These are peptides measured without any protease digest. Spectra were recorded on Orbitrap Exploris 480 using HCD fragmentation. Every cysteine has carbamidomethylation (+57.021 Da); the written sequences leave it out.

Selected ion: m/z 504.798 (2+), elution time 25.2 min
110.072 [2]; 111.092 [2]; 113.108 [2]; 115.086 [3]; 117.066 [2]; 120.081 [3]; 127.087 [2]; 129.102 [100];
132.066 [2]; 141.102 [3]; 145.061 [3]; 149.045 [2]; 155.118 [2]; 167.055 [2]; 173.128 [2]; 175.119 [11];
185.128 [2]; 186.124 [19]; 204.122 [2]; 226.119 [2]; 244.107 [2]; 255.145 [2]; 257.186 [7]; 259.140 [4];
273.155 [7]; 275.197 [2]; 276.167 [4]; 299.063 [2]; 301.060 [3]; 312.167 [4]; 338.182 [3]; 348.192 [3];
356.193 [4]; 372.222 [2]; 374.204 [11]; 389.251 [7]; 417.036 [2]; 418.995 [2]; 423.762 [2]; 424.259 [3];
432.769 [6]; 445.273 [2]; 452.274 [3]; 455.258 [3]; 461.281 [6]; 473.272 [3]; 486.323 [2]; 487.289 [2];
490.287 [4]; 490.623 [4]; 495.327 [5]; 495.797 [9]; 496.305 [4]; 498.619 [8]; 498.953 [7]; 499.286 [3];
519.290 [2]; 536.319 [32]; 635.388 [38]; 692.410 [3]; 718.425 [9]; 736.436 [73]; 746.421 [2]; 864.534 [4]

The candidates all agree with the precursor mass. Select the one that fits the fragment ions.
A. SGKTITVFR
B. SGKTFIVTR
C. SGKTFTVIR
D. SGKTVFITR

It is D, SGKTVFITR.

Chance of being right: 0.99
Peak identities: y1 = 175.119; y2 = 276.167; y3 = 389.251; y4 = 536.319; y5 = 635.388; y6 = 736.436; y7 = 864.534; y7++ = 432.769; y8++ = 461.281; b2 = 145.061; b3 = 273.155; b4 = 374.204; b5 = 473.272; y2-NH3 = 259.140; y3-NH3 = 372.222; y4-NH3 = 519.290; y6-H2O = 718.425; y7-H2O++ = 423.762; y7-NH3++ = 424.259; y8-H2O++ = 452.274; b3-H2O = 255.145; b4-H2O = 356.193; b5-H2O = 455.258; a2 = 117.066; internal GK = 186.124; internal TVF = 348.192; imm. F = 120.081